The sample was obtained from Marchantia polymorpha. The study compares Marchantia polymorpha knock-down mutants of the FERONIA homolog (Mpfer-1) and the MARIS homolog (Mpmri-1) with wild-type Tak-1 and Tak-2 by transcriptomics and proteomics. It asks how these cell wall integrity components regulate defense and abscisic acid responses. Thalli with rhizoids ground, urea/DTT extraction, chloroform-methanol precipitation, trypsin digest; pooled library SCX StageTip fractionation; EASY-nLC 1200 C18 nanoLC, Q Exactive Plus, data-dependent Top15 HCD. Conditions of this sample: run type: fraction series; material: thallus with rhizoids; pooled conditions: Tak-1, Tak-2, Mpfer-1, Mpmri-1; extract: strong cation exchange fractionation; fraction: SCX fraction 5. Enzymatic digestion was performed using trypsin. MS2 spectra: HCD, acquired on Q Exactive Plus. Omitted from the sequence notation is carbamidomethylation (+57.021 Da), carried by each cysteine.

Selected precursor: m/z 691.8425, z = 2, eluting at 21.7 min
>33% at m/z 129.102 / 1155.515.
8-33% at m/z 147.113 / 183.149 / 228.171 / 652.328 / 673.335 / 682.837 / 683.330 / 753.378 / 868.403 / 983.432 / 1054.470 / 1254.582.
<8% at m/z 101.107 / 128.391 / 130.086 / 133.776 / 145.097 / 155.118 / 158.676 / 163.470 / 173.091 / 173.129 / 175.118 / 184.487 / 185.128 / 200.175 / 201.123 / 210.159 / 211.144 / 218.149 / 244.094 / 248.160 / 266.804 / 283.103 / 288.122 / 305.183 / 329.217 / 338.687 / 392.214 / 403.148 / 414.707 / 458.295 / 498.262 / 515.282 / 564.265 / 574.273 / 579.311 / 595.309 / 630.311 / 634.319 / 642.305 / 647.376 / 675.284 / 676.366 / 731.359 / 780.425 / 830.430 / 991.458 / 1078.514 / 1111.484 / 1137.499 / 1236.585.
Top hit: KVTADDTPYSSAK
Probability correct: 0.99
Elemental formula: C59H95N15O23
Calculated mass: 1381.6725 Da
Precursor mass error: -1.5 ppm
Matched intensity: 80%
Source protein: RNA helicase (AXG93_1923s1700, A0A176VDJ7)
Residues: 132-144
Peak annotations: 101.11 a1; 129.10 y1-H2O; 130.09 y1-NH3; 145.10 internal-TA-CO; 147.11 y1; 173.09 internal-TA; 200.18 a2; 201.12 y2-NH3; 210.16 b2-H2O; 211.14 b2-NH3; 218.15 y2; 228.17 b2; 305.18 y3; 329.22 b3; 392.21 y4; 403.15 internal-TADD; 414.71 b8²⁺; 498.26 b5-NH3; 515.28 b5; 574.27 b11-H2O²⁺; 630.31 b6; 634.32 y6-H2O; 652.33 y6; 682.84 precursor-H2O²⁺; 683.33 precursor-NH3²⁺; 731.36 b7; 753.38 y7; 868.40 y8; 983.43 y9; 1054.47 y10; 1078.51 b10; 1137.50 y11-H2O; 1155.52 y11; 1236.59 b12; 1254.58 y12